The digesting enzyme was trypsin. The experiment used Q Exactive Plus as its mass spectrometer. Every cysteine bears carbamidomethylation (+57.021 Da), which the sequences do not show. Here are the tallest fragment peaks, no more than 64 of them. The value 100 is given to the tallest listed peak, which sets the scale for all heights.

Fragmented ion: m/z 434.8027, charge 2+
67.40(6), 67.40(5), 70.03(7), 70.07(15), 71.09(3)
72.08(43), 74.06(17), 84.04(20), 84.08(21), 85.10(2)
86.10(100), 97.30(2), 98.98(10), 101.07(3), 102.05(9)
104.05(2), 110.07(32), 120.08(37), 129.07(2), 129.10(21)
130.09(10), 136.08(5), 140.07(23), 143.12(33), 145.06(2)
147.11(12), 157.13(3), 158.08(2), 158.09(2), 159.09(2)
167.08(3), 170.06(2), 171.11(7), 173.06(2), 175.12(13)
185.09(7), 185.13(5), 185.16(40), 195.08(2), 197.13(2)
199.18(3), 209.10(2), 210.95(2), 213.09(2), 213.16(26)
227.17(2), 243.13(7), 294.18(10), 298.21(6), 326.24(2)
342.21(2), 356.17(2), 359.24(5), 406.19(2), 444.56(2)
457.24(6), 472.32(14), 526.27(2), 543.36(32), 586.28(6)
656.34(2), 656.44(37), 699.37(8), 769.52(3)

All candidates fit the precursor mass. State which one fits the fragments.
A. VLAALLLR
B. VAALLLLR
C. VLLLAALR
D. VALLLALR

Which one? C, VLLLAALR.

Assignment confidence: 0.95
Fragment matches:
* 86.10 = immonium L/I
* 72.08 = immonium V
* 185.16 = a2
* 656.44 = y6
* 543.36 = y5
* 213.16 = b2
* 175.12 = y1
* 298.21 = int(LLA)
* 185.13 = int(LA)
* 359.24 = y3
* 157.13 = int(LA-CO)
* 199.18 = int(LL-CO)
* 769.52 = y7
* 227.17 = int(LL)
* 326.24 = b3
* 342.21 = y3-NH3
* 158.09 = y1-NH3